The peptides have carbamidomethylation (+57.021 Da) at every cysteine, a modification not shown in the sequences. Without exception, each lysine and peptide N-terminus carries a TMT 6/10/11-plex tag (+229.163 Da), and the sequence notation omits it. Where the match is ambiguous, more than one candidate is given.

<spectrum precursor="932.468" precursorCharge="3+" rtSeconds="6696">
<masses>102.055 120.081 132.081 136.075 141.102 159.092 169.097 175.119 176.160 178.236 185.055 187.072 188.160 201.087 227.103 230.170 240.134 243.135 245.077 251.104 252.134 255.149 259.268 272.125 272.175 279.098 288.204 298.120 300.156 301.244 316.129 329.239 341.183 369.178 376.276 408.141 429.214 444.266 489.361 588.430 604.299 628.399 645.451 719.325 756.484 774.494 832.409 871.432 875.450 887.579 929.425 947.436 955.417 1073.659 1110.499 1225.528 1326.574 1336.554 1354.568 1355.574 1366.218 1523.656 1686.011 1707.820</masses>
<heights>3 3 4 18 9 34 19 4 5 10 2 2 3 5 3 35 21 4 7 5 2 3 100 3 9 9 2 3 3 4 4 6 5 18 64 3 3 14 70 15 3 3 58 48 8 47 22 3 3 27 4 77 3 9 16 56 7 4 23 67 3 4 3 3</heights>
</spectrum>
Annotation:
376.276  y1 +K
489.361  y2 +L
588.430  y3 +V
645.451  y4 +G
774.494  y5 +E
887.579  y6 +L
1073.659  y7 +W
329.239  b1 +V
444.266  b2 +D
604.299  b3 +C
719.325  b4 +D
832.409  b5 +L
947.436  b6 +D
1110.499  b7 +Y
1225.528  b8 +D
1354.568  b9 +E
756.484  y5-H2O
929.425  b6-H2O
1336.554  b9-H2O
301.244  a1
1326.574  a9
141.102  int(PA-CO)
169.097  int(PA)
187.072  int(EG)
201.087  int(AE)
227.103  int(EP)
240.134  int(PAA)
243.135  int(LE)
245.077  int(DE)
251.104  int(DY-CO)
272.125  int(AAE)
279.098  int(DY)
298.120  int(EW-H2O)
300.156  int(LEG)
316.129  int(EW)
369.178  int(EPAA)
408.141  int(YDE)
429.214  int(EWL)
102.055  Imm-E
136.075  Imm-Y
159.092  Imm-W
230.170  whole tag
Rank 1: VDCDLDYDEPAAEWLEGVLK
Confidence in the match: 99%
Could also be: none
Elemental formula: C119[13C]8H193N25[15N]2O41S; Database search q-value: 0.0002; Protein match: Sulfite reductase [NADPH] flavoprotein alpha-component (cysJ, O32214); Residues: 188-207; Observed mass: 2794.382 Da; Residues whose order the peaks leave open: P10-E13

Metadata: The sample is from Bacillus subtilis PY79. Experimental condition: strain: PY79; material: mature spores; extract: high pH reversed-phase peptide fraction; fraction: 2. enzyme=trypsin. Which instrument? Orbitrap Fusion.